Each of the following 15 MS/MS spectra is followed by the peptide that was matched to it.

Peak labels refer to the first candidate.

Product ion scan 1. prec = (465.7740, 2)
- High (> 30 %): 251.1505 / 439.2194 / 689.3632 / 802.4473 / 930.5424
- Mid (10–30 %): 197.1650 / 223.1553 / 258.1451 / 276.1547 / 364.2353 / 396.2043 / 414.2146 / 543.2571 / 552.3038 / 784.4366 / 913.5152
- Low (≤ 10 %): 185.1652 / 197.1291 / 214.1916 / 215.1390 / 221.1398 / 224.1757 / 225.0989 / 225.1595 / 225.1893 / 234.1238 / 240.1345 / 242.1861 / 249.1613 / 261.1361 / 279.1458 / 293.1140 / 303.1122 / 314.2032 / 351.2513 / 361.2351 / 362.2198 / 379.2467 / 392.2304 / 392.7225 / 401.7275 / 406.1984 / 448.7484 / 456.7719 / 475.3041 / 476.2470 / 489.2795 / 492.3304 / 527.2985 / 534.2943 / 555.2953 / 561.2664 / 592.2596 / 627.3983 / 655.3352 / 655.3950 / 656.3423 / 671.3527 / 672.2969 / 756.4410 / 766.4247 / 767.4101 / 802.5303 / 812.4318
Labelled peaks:
ion	m/z
y5	689.3632
precursor	930.5424
IH internal	251.1505
y6	802.4473
y3	439.2194
y4	552.3038
y2	276.1547
y2-18	258.1451
b6	784.4366
IHL internal	364.2353
HLYE internal	543.2571
HLY internal	414.2146
IH-28 internal	223.1553
y5-18	671.3527
b4	492.3304
b3	379.2467
b2	242.1861
a5	627.3983
b3-18	361.2351
y6^2	401.7275
b2-18	224.1757
b5	655.3950
a6	756.4410
b3-17	362.2198
a2	214.1916
b4-17	475.3041
b6^2	392.7225
precursor-18^2	456.7719
YE internal	293.1140
b2-17	225.1595
LYE internal	406.1984
IHLY internal	527.2985
a3	351.2513
y4-18	534.2943
b6-17	767.4101
b6-18	766.4247
Proposed sequence: KIHLYEK (confident, 99%)
Precursor neutral mass: 929.533 Da

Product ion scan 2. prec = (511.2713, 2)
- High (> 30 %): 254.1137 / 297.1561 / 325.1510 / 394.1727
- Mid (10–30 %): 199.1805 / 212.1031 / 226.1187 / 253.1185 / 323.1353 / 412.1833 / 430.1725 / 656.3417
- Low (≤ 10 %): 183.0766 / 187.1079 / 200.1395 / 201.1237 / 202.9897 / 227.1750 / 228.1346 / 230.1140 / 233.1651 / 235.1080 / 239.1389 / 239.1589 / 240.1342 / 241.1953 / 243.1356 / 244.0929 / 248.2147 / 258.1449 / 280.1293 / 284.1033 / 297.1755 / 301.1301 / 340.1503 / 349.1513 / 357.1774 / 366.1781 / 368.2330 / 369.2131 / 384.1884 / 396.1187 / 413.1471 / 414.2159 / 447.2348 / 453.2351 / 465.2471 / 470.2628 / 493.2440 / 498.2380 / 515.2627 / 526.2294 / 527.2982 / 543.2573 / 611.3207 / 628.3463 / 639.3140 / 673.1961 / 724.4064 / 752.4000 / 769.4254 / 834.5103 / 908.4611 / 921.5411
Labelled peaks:
ion	m/z
b5	656.3417
y2	253.1185
a2	199.1805
b5-17	639.3140
b2	227.1750
b6	769.4254
b4	527.2982
a5	628.3463
b6-17	752.4000
y2-18	235.1080
Proposed sequence: LIWNEIFS (fairly confident, 90%)
Precursor neutral mass: 1020.528 Da

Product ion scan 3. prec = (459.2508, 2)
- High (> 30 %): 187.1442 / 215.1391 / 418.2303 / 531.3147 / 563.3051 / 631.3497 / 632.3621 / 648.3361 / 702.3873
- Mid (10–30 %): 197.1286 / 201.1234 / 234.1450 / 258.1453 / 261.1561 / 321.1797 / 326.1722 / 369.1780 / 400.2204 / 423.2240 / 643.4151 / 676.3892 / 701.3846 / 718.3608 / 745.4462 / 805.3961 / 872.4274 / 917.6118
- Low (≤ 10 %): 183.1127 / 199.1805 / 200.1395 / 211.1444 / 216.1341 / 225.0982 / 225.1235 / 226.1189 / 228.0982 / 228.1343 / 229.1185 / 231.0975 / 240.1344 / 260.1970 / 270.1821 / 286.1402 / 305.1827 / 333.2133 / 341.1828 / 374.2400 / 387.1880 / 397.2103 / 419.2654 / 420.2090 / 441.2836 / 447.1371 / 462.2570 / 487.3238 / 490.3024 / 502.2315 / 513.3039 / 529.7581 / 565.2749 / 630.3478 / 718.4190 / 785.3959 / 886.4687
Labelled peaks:
ion	m/z
y4	418.2303
y6	632.3621
y5	531.3147
y2	234.1450
y4-18	400.2204
y3	321.1797
b4-18	369.1780
y7	745.4462
a3	258.1453
b3	286.1402
y5-18	513.3039
y2-18	216.1341
b4	387.1880
Proposed sequence: GDLTLPSSK (confident, 99%)
Precursor neutral mass: 916.487 Da

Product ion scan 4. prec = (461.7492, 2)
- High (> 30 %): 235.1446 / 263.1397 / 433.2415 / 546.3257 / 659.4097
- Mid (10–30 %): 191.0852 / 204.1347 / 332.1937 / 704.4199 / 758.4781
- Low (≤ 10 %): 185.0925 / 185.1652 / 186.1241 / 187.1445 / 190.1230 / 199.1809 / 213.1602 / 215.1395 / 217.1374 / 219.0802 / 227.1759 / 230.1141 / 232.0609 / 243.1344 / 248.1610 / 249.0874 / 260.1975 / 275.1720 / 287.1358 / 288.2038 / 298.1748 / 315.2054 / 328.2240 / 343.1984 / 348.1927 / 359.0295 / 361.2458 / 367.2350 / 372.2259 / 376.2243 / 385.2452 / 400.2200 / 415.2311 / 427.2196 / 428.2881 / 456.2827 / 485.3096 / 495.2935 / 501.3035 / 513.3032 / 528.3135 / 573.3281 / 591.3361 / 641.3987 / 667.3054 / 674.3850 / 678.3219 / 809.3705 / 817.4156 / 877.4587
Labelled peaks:
ion	m/z
y6	704.4199
a2	191.0852
y5	591.3361
b2	219.0802
y5-18	573.3281
y2	260.1975
y3	361.2458
Proposed sequence: SMLETTLK (fairly confident, 90%)
Precursor neutral mass: 921.484 Da

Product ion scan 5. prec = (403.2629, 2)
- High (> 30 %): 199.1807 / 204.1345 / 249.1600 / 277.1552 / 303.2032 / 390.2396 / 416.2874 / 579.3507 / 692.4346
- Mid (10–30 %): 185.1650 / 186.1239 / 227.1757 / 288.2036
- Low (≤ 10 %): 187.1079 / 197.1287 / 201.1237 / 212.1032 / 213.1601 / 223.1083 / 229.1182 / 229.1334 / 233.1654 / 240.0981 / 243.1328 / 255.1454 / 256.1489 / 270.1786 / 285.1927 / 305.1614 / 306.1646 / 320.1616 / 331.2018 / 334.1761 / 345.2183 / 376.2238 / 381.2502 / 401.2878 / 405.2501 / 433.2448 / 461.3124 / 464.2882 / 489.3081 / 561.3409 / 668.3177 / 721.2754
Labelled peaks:
ion	m/z
y3	303.2032
LY internal	277.1552
a2	199.1807
y5	579.3507
y2	204.1345
LY-28 internal	249.1600
y6	692.4346
b3	390.2396
y4	416.2874
b2	227.1757
y2-18	186.1239
LV-28 internal	185.1650
YLV internal	376.2238
YLVG internal	433.2448
LV internal	213.1601
LVG internal	270.1786
y2-17	187.1079
y3-18	285.1927
LYLV internal	489.3081
Proposed sequence: ILYLVGK (confident, 99%)
Precursor neutral mass: 804.511 Da

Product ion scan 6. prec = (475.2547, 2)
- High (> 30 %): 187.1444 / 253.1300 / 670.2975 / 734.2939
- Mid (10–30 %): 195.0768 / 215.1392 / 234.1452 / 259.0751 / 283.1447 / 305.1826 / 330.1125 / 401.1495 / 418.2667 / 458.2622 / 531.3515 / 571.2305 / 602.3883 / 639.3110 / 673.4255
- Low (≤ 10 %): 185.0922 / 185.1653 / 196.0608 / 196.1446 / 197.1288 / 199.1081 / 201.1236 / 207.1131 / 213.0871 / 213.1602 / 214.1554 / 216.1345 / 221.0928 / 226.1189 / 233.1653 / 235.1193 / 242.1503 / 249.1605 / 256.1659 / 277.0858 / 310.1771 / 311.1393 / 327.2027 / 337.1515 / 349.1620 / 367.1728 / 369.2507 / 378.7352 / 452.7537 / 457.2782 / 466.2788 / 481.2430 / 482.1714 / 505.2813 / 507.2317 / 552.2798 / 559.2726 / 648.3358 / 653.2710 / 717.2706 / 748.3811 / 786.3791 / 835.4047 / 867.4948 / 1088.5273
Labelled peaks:
ion	m/z
y7	673.4255
b3-18	330.1125
y2	234.1452
y3	305.1826
b2-18	259.0751
y4	418.2667
y6	602.3883
y5	531.3515
b4-18	401.1495
b2-64	213.0871
AAL internal	256.1659
y2-18	216.1345
AALI internal	369.2507
b2	277.0858
y4-17^2	201.1236
Proposed sequence: EM[Oxidation]AALIASK (confident, 99%)
Precursor neutral mass: 948.495 Da

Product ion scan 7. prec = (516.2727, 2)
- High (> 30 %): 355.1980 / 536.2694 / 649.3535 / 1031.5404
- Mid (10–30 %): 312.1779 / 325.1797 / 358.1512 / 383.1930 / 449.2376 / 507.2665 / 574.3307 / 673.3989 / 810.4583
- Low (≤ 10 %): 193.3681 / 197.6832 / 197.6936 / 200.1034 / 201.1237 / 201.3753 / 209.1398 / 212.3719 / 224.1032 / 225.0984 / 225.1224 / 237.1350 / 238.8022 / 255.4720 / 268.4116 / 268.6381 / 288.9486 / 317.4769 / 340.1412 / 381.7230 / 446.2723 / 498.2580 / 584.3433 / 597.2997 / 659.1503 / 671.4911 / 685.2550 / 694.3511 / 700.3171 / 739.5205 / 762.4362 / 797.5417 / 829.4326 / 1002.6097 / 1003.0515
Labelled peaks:
ion	m/z
y4	536.2694
y5	649.3535
precursor	1031.5404
a4	355.1980
b4	383.1930
y2	312.1779
y3	449.2376
y5^2	325.1797
precursor-18^2	507.2665
y6	762.4362
y4^2	268.6381
SH internal	225.0984
y6^2	381.7230
IS internal	201.1237
Proposed sequence: [Gln->pyro-Glu]-QSAIISHHR (confident, 99%)
Precursor neutral mass: 1030.531 Da

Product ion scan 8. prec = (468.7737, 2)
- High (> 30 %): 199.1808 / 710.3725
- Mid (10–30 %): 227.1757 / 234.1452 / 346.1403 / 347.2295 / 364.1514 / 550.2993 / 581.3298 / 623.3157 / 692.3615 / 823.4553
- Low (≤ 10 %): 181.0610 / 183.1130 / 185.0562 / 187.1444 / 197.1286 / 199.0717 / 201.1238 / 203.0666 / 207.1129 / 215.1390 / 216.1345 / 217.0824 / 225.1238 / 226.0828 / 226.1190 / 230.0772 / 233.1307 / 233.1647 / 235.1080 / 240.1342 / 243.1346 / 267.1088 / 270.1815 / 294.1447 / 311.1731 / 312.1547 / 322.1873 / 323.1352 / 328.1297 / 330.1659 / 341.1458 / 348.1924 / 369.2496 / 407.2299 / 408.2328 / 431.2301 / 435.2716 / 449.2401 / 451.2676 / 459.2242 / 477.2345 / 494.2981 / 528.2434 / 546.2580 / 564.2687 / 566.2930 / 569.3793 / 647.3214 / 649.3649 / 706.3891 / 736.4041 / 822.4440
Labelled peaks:
ion	m/z
y6	710.3725
a2	199.1808
y7	823.4553
y2	234.1452
y5	581.3298
ESF-18 internal	346.1403
b2	227.1757
y6-18	692.3615
ESF internal	364.1514
y3	347.2295
y4	494.2981
IS internal	201.1238
IESF internal	477.2345
IE internal	243.1346
y2-18	216.1345
ES-18 internal	199.0717
SFI internal	348.1924
IE-28 internal	215.1390
IES-18 internal	312.1547
ES internal	217.0824
SF internal	235.1080
IES internal	330.1659
SF-28 internal	207.1129
IS-18 internal	183.1130
IE-18 internal	225.1238
Proposed sequence: LIESFISK (confident, 99%)
Precursor neutral mass: 935.533 Da

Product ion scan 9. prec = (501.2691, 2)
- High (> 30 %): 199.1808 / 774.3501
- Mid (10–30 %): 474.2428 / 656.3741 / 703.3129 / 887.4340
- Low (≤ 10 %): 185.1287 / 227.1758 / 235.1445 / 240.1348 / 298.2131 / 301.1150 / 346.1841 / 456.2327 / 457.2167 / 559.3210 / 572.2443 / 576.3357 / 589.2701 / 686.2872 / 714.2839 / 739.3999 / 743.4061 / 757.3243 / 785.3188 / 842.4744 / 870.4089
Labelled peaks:
ion	m/z
a2	235.1445
y6	739.3999
y5-17	559.3210
y5	576.3357
Proposed sequence: YVYTTLNK (fairly confident, 90%)
Precursor neutral mass: 1000.524 Da

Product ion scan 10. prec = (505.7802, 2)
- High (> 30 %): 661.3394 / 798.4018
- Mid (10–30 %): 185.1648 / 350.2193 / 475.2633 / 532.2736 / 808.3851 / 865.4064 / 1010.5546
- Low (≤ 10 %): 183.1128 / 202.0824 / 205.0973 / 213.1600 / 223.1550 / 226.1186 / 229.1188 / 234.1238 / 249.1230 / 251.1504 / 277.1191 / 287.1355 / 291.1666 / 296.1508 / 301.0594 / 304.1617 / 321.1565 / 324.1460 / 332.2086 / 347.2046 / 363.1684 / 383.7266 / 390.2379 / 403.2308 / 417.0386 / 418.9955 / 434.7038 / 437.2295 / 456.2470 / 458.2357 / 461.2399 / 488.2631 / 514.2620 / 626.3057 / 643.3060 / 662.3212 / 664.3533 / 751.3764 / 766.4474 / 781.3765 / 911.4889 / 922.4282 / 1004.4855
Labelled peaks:
ion	m/z
y6	798.4018
y5	661.3394
y4	475.2633
precursor	1010.5546
a2	185.1648
b3	350.2193
y7^2	456.2470
IH internal	251.1504
HW-28 internal	296.1508
HW internal	324.1460
y3	347.2046
b3-18	332.2086
b2	213.1600
IH-28 internal	223.1550
y7	911.4889
y6-17	781.3765
y4-17	458.2357
b5	664.3533
IHW internal	437.2295
Proposed sequence: VIHWQATR (confident, 99%)
Precursor neutral mass: 1009.546 Da

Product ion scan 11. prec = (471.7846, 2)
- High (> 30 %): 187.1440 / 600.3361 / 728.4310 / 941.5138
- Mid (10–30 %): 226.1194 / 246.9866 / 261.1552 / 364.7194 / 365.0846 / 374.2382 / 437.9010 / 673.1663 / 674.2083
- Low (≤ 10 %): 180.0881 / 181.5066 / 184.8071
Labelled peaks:
ion	m/z
y5	600.3361
a2	187.1440
y6	728.4310
y6^2	364.7194
y2	261.1552
y3	374.2382
Proposed sequence: TIKPEINK (confident, 99%)
Precursor neutral mass: 941.555 Da

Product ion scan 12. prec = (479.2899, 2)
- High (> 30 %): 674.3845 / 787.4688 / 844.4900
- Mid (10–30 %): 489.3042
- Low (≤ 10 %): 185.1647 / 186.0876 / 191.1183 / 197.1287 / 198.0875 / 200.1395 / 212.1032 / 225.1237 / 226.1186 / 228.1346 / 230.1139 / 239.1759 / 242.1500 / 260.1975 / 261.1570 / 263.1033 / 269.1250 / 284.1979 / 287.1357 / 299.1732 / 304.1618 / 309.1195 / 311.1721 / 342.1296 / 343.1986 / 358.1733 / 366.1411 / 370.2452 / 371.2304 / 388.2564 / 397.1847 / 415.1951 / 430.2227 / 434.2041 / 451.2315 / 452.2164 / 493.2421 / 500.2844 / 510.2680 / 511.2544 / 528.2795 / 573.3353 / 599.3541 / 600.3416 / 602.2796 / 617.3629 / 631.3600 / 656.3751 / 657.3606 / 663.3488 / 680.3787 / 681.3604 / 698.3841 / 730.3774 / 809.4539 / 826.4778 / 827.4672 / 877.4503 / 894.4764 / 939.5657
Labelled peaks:
ion	m/z
y6	674.3845
y8	844.4900
y7	787.4688
y4	489.3042
y5	617.3629
y2	260.1975
y5-17	600.3416
QT internal	230.1139
y6-17	657.3606
GQTQ internal	415.1951
b7	698.3841
y3	388.2564
GQ internal	186.0876
y3-17	371.2304
y3-18	370.2452
y8-17	827.4672
LGQ internal	299.1732
QI internal	242.1500
TQI internal	343.1986
y6-18	656.3751
GLG internal	228.1346
y8-18	826.4778
b7-17	681.3604
GQT internal	287.1357
QTQ internal	358.1733
b3	284.1979
QT-18 internal	212.1032
y5-18	599.3541
GQT-18 internal	269.1250
b7-18	680.3787
Proposed sequence: LGLGQTQIK (confident, 99%)
Precursor neutral mass: 956.565 Da

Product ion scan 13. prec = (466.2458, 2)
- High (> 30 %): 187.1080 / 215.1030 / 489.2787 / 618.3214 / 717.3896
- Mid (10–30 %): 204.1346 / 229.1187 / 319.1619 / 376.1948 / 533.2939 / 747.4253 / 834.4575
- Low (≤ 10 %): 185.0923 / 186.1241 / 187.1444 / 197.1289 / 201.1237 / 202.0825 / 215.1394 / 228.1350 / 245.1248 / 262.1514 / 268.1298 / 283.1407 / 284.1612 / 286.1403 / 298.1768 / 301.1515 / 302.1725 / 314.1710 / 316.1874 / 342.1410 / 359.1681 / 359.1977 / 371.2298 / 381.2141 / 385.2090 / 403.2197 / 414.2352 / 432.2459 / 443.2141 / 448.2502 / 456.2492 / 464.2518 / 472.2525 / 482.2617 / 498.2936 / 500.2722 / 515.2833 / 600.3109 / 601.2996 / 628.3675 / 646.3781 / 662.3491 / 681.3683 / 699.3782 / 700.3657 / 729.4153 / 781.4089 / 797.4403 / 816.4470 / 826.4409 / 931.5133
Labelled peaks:
ion	m/z
y6	717.3896
a2	187.1080
y5	618.3214
y4	489.2787
b2	215.1030
y3	376.1948
VE internal	229.1187
VE-28 internal	201.1237
y5-18	600.3109
y3-17	359.1681
b3	314.1710
y6-18	699.3782
y2	262.1514
y5-17^2	301.1515
y4-17	472.2525
y2-17	245.1248
y5-17	601.2996
VEIN internal	456.2492
y6-17	700.3657
b4	443.2141
y6^2	359.1977
NS internal	202.0825
IN internal	228.1350
Proposed sequence: DVVEINSR (confident, 99%)
Precursor neutral mass: 930.477 Da

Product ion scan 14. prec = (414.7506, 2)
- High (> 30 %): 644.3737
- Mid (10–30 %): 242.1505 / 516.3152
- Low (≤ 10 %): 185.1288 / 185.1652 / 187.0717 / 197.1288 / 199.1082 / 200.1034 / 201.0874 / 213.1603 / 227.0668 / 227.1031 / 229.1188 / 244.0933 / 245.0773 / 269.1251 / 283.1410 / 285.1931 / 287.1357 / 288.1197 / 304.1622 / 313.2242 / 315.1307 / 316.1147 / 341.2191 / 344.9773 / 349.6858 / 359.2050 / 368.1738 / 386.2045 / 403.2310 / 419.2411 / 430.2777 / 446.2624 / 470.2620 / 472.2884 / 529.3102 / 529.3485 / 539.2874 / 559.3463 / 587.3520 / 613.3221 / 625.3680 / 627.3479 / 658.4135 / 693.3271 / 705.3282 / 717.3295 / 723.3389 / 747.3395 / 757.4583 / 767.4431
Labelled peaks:
ion	m/z
y6	644.3737
y4	516.3152
b3	242.1505
b2	185.1288
y3	403.2310
y5	587.3520
y2	304.1622
y2-17	287.1357
y7	757.4583
y3-17	386.2045
y6-17	627.3479
GALV internal	341.2191
VE internal	229.1188
LV-28 internal	185.1652
LV internal	213.1603
Proposed sequence: ALGALVER (confident, 99%)
Precursor neutral mass: 827.487 Da

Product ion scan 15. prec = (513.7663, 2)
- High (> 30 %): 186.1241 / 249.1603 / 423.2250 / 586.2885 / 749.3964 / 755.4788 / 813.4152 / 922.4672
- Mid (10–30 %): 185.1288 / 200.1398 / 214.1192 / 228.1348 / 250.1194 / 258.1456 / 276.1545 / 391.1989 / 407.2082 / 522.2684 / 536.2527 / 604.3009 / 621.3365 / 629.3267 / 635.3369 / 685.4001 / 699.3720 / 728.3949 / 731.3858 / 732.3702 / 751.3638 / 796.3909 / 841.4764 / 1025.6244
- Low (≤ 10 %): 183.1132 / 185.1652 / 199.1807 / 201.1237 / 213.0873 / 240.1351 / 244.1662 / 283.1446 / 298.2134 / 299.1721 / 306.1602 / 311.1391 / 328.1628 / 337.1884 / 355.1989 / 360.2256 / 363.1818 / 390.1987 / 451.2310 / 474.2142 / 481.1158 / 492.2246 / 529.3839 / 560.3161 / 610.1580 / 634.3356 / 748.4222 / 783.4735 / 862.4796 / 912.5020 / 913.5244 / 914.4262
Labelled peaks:
ion	m/z
a2	186.1241
y6	813.4152
y3	423.2250
y4	586.2885
y2	276.1545
b2	214.1192
NLY internal	391.1989
y5	699.3720
y6^2	407.2082
y6-17	796.3909
y2-18	258.1456
b5	604.3009
b3-17	311.1391
b3	328.1628
Proposed sequence: NVNLYFEK (confident, 99%)
Precursor neutral mass: 1025.518 Da

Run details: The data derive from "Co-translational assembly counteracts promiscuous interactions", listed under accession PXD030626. The sample was taken from Saccharomyces cerevisiae. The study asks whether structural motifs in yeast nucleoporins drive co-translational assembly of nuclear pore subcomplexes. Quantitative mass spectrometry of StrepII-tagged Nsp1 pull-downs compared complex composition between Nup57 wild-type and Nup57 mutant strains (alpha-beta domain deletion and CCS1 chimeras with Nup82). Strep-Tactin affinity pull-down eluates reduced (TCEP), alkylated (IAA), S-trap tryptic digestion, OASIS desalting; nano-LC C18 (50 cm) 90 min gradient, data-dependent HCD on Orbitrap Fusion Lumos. Enzyme used for proteolysis: trypsin. Acquisition instrument: Orbitrap Fusion Lumos. Fragment peaks have been charge-reduced to 1+ wherever their charge could be determined.